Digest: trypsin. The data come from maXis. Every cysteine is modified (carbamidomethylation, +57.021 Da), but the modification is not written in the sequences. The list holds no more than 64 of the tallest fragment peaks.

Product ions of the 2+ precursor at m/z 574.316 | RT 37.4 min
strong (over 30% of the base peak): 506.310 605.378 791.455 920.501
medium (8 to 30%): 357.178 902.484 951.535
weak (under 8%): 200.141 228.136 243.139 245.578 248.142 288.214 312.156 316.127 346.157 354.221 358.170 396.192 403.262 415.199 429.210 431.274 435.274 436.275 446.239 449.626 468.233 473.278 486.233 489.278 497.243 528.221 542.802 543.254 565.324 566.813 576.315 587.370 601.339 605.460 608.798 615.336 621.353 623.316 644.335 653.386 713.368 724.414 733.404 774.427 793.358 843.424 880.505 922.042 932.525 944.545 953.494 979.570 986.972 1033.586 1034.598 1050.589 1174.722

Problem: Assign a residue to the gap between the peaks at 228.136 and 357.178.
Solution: Observed 129.042, residue mass 129.043, matched to glutamate (E).

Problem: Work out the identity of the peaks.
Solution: 435.274 = y3 | 605.378 = y5 | 791.455 = y6 | 920.501 = y7 | 1033.586 = y8 | 228.136 = b2 | 357.178 = b3 | 543.254 = b4 | 713.368 = b6 | 774.427 = y6-NH3 | 902.484 = y7-H2O | 200.141 = a2 | 486.233 = internal EWLG

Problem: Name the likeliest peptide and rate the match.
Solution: {"[Carbamyl]-ALEWLGFIR": "85%"}

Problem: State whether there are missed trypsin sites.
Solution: No missed cleavages.

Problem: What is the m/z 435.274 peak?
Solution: Ion: y3. m/z: 435.274. Corresponds to the last 3 residues (FIR), charge 1+.

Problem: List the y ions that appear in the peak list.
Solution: y3, y5, y6, y7 and y8.